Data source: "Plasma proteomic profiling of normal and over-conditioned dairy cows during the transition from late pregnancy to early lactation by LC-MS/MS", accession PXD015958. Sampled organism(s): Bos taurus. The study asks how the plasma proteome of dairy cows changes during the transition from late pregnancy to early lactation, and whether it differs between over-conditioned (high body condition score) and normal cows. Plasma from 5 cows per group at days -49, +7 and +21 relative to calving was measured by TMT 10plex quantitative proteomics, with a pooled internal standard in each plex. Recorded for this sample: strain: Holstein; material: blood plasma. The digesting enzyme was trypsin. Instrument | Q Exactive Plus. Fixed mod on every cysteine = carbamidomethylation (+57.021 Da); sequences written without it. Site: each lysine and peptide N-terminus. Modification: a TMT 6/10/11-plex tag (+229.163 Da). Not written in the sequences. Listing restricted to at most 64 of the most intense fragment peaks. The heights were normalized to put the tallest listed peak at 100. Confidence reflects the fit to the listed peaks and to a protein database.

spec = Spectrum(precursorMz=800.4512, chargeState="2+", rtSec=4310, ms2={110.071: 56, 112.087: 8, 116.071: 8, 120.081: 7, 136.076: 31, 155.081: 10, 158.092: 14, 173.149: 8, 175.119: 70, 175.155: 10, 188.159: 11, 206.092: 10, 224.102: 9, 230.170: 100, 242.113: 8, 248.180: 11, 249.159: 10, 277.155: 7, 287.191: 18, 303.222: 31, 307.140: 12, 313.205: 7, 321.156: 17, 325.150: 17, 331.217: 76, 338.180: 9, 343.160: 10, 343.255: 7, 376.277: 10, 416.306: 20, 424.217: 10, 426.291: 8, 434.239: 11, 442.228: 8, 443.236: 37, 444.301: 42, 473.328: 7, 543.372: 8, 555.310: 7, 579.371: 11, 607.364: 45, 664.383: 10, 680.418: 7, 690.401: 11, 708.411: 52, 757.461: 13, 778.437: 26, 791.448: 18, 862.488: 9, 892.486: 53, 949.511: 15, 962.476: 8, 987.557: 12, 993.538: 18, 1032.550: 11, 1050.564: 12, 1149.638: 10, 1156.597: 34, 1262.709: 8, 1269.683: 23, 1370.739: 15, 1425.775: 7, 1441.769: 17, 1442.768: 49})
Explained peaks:
  175.119 y1 +R
  338.180 y2 +Y
  892.486 y8
  993.538 y9 +T
  1156.597 y10 +Y
  1269.683 y11 +I
  331.217 b1 +T
  444.301 b2 +I
  607.364 b3 +Y
  708.411 b4 +T
  862.488 b6 +PG
  949.511 b7 +S
  1050.564 b8 +T
  1149.638 b9 +V
  1262.709 b10 +L
  1425.775 b11 +Y
  158.092 y1-NH3
  321.156 y2-NH3
  434.239 y3-NH3
  426.291 b2-H2O
  690.401 b4-H2O
  1032.550 b8-H2O
  303.222 a1
  416.306 a2
  579.371 a3
  680.418 a4
  791.448 parent-H2O++
  155.081 internal-PG
  224.102 internal-PGS-H2O
  242.113 internal-PGS
  249.159 internal-IY-CO
  277.155 internal-IY
  343.160 internal-TPGS
  442.228 internal-PGSTV
  555.310 internal-PGSTVL
  112.087 immonium R-NH3
  136.076 immonium Y
  230.170 intact tag
Interpretation: TIYTPGSTVLYR (confidence 0.99)
Calculated monoisotopic mass: 1598.8871 Da | Share of listed intensity explained: 68% | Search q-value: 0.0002 | Protein match: Complement C3 (C3, Q2UVX4) | Protein positions: 136-147 | Protein's organism: Bos taurus | Observed mass: 1598.888 Da | Stretches of unproven order: P5-G6